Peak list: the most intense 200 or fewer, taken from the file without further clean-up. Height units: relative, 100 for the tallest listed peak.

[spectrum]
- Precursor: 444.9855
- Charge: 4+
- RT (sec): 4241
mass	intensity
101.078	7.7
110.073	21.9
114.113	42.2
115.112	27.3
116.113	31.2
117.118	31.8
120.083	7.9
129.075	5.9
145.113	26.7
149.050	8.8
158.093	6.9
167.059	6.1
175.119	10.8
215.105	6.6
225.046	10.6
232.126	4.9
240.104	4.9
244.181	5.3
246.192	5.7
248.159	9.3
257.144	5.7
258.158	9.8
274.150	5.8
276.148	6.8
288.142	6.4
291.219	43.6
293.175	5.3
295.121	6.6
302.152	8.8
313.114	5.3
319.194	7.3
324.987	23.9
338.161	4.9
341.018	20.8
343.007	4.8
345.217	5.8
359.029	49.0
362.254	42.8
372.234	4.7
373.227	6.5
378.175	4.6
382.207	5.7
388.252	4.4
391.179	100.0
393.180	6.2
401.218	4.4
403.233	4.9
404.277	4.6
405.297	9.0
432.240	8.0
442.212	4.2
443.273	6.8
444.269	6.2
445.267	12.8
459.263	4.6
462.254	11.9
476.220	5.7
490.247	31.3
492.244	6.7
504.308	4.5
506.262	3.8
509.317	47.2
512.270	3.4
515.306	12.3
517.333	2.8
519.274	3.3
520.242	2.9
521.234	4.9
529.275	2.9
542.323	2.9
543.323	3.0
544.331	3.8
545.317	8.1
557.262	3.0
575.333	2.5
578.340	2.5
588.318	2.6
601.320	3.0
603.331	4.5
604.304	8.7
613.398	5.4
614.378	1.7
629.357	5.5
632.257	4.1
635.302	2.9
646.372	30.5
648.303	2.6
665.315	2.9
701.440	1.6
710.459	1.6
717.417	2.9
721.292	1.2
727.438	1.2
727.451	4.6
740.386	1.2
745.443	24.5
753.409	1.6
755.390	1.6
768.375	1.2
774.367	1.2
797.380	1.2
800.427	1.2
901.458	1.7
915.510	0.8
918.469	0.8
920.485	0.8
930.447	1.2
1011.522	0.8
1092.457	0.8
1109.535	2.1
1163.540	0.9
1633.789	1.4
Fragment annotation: 291.219 is y1 +K[iTRAQ4plex], 362.254 is y2 +A, 509.317 is y3 +F, 646.372 is y4 +H, 717.417 is y5 +A, 276.148 is b1 +[iTRAQ4plex]-M, 391.179 is b2 +D, 490.247 is b3 +V, 603.331 is b4 +L, 629.357 is y4-NH3, 901.458 is y7-NH3, 248.159 is a1, 462.254 is a3, 575.333 is a4, 215.105 is internal DV, 110.073 is immonium H, 120.083 is immonium F, 114.113 is reporter ion, 115.112 is reporter ion, 116.113 is reporter ion, 117.118 is reporter ion
First choice: [iTRAQ4plex]-MDVLQQSNAHFAK[iTRAQ4plex], 0.99
Modified residues: an iTRAQ 4-plex tag on the N-terminus and an iTRAQ 4-plex tag on K13; Molecular formula: C72[13C]6H125N21[15N]2O22S; Theoretical neutral mass: 1775.9232 Da; Precursor error: -5.8 ppm; Matched intensity: 49%; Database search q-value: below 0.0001; Protein: DUF465 domain-containing protein (DN052_00630, A0A2W1K4K7); Position in protein: 19-31; Observed mass: 1775.913 Da

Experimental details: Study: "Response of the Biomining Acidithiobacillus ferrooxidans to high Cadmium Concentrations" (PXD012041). The sample was sourced from Acidithiobacillus ferrooxidans ATCC 53993. Experimental condition: strain: ATCC 53993; material: cells; itraq mix: control (114), adapted to 100 mM CdSO4 (115), 60 min shock in 75 mM CdSO4 (116). The proteins underwent trypsin digestion. Recorded on TripleTOF 5600.